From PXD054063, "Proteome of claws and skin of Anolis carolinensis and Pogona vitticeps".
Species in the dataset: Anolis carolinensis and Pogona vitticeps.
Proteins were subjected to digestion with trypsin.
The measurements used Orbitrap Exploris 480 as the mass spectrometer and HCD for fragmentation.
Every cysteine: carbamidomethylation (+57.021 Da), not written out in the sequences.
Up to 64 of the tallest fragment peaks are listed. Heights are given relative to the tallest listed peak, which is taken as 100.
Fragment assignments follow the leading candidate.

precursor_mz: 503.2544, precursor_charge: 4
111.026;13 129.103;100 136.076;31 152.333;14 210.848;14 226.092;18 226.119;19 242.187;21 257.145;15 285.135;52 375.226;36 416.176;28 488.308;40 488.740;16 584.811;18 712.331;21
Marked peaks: 136.08 -> imm. Y; 242.19 -> int IK; 257.15 -> a2; 285.14 -> b2; 375.23 -> y3; 416.18 -> b3; 488.31 -> y4
Shortlist:
- FHMYTKEELEDVIKDI 90%
PTMs: none; Elemental formula: C91H140N20O29S; Monoisotopic mass: 2008.9816 Da; Explained intensity: 49%; Source protein: Proteasome subunit alpha type (PSMA5, A0A6J0UJX3); Order taken from the database: F1-H2, Y4-V12, K14-I16